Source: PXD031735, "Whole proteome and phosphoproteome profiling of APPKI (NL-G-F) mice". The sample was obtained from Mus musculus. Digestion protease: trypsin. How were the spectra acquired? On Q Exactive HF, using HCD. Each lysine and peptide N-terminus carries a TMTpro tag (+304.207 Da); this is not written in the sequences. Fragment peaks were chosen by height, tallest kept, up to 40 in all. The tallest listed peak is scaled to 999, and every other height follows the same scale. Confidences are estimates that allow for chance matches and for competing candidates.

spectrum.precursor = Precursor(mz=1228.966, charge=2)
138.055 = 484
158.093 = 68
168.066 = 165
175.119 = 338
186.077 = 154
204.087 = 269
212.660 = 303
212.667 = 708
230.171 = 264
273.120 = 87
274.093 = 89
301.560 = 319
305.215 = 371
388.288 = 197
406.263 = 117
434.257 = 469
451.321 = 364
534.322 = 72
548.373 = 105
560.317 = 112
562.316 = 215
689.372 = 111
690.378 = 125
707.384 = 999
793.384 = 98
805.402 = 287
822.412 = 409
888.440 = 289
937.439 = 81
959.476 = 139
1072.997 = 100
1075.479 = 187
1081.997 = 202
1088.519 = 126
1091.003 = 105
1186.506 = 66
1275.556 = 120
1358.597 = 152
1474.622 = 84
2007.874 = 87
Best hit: EQQDT(+79.97)AES(+79.97)S(+79.97)DDFGSQLR, 0.98
PTMs: phosphorylation on T5, phosphorylation on S8 and phosphorylation on S9
Formula: C84[13C]7H145N24[15N]2O47P3
Matched intensity: 50%
Cleavages seen: 10 of 16
From protein: Protein bassoon (Bsn, O88737)
Species: Mus musculus
Fragment ions: y6 (707.384), b1 (434.257), y7 (822.412), cleaved tag (305.215), y1 (175.119), b5-H3PO4 (888.440), b4 (805.402), b2 (562.316), b6-H3PO4 (959.476), b7-H3PO4 (1088.519), b3 (690.378), a1 (406.263), y5 (560.317), y6-H2O (689.372), GSQ internal (273.120), y8 (937.439), a2 (534.322), y1-NH3 (158.093), b7 (1186.506)